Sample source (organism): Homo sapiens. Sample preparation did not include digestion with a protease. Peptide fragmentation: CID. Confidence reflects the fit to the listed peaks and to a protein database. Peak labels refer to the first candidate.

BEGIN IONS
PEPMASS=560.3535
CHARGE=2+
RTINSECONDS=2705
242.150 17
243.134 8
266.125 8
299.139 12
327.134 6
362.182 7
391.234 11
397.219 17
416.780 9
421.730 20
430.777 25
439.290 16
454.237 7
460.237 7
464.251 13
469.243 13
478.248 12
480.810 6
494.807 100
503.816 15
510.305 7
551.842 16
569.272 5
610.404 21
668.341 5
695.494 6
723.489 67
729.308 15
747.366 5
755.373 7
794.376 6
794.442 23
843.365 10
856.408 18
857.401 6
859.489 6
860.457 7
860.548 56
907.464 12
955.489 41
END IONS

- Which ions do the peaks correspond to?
  * 494.807 = b8++
* 723.489 = b6+
* 860.548 = b7+
* 430.777 = b7++
* 610.404 = b5+
* 242.150 = y2-H2O+
* 397.219 = y3+
* 551.842 = p-NH3++
* 503.816 = y8++
* 266.125 = internal HQ
* 243.134 = y2-NH3+
* 510.305 = y4+
* 695.494 = a6+

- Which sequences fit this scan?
  IRNILLHQL
Assignment confidence: very strong, 99%
Further peaks fit a co-eluting peptide: YYNKVSTVF, 2+, precursor 560.79. Ions: b2+ 327.134, b4+ 569.272, b5+ 668.341, b6+ 755.373, y7+ 794.442, b8+ 955.489